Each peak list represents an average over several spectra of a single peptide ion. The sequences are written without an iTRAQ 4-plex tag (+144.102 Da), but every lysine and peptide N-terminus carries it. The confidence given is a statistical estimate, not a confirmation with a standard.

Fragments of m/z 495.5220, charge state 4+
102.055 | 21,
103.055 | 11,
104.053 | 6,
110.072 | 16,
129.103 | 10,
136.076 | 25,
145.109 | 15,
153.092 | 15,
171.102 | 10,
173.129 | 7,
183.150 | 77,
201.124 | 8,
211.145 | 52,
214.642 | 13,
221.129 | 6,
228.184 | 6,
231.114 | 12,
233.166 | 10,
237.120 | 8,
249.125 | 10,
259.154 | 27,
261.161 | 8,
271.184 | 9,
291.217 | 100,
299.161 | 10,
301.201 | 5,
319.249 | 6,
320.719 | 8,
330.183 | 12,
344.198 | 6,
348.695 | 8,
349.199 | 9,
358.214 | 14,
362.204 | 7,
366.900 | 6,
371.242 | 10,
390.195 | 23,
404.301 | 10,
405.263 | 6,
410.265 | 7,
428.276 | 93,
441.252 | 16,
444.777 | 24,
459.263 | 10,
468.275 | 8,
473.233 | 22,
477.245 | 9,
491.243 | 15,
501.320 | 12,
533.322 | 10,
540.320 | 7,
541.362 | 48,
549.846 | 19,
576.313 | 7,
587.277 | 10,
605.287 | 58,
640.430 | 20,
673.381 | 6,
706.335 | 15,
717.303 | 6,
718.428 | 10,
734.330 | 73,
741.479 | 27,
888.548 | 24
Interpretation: NMTNEFPLFTVLHK
ID confidence: almost certain
Chemical formula: C86[13C]6H143N21[15N]2O23S; Calculated monoisotopic mass: 1978.0590 Da; Cleavages seen: 13 of 13; Order not shown by the fragments: none
Peak assignments: 291.217 y1, 428.276 y2, 183.150 int. PL-CO, 734.330 b5, 605.287 b4, 211.145 int. PL, 541.362 y3, 741.479 y5, 259.154 b1, 888.548 y6, 444.777 y6++, 390.195 b2, 473.233 b3-H2O, 102.055 imm. E, 640.430 y4, 549.846 y8++, 110.072 imm. H, 145.109 whole tag, 706.335 a5, 491.243 b3, 358.214 int. FPL, 214.642 y2++, 501.320 y7++, 231.114 int. FT-H2O, 249.125 int. FT, 233.166 int. LF-CO, 587.277 b4-H2O, 459.263 int. PLFT, 371.242 y5++, 271.184 y3++, 261.161 int. LF, 320.719 y4++, 201.124 int. TV, 173.129 int. TV-CO, 362.204 a2, 410.265 y2-H2O, 104.053 imm. M, 221.129 int. FT-CO, 717.303 b5-NH3, 366.900 y8+++

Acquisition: Sample: Plasmodium falciparum. Ions fragmented via HCD.